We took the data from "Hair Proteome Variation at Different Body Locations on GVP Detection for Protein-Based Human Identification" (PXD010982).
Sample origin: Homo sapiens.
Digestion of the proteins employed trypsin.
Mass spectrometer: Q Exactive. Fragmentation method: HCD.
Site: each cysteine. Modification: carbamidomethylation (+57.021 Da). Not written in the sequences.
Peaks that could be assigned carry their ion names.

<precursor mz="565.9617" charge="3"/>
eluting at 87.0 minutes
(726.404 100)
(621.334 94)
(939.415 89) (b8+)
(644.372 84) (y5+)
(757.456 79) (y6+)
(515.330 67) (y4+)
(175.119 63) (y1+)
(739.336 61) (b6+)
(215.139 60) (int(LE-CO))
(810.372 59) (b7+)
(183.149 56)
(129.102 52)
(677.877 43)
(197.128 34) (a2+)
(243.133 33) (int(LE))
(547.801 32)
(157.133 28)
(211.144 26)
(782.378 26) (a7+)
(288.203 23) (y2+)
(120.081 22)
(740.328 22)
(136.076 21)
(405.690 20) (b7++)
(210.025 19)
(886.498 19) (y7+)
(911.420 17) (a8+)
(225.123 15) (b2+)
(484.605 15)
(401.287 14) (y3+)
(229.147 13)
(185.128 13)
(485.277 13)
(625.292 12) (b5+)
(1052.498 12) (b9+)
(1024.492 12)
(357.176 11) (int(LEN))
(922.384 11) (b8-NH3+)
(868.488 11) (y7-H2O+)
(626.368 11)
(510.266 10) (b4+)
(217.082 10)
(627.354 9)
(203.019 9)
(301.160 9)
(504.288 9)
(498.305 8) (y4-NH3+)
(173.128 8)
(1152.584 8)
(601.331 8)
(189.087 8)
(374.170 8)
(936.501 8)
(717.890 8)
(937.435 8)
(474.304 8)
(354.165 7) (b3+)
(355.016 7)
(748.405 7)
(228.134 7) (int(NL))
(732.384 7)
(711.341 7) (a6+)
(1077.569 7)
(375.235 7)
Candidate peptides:
* (-17.03)-QLERDNAELENLIR - high
Chemical formula: C71H118N22O26
Calculated monoisotopic mass: 1694.8588 Da
Mass error: +2.7 ppm
Explained intensity: 54%
Order not fixed by the main ion series: Q1-L2